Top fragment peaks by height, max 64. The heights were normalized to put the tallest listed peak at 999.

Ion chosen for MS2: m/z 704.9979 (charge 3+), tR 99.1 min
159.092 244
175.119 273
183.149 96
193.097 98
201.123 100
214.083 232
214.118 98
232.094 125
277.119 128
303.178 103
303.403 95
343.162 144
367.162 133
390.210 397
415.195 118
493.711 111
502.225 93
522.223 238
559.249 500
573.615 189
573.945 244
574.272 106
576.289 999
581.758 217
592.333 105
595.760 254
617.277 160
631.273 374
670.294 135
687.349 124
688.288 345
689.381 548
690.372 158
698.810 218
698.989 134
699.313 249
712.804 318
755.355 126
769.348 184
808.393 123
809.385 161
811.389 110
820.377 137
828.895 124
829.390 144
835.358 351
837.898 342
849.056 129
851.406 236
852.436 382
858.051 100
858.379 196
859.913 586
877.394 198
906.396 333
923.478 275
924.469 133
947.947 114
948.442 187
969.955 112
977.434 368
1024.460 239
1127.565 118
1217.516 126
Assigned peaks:
175.119 y1
303.178 y3
390.210 y4
576.289 y5
689.381 y6
852.436 y7
923.478 y8
1127.565 y10
811.389 y14^2+
859.913 y15^2+
969.955 y17^2+
232.094 b3
851.406 y15-NH3^2+
214.083 b3-H2O
698.989 parent-H2O^3+
699.313 parent-NH3^3+
159.092 immonium W
Suggested sequence: SSGYPLTIEGFAYLWSGAR with a potassium ion in place of a proton (+37.956 Da); the site is not settled
ID confidence: 90%

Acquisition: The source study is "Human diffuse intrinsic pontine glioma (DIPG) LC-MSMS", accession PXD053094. Biological source: Homo sapiens. Recorded for this sample: material: anti-Flag immunoprecipitate from whole-cell lysate; extract: Flag affinity pull-down, SDS-PAGE gel bands. Digestion was done with trypsin. The fragmentation method was HCD, and the measurements were made on Q Exactive HF.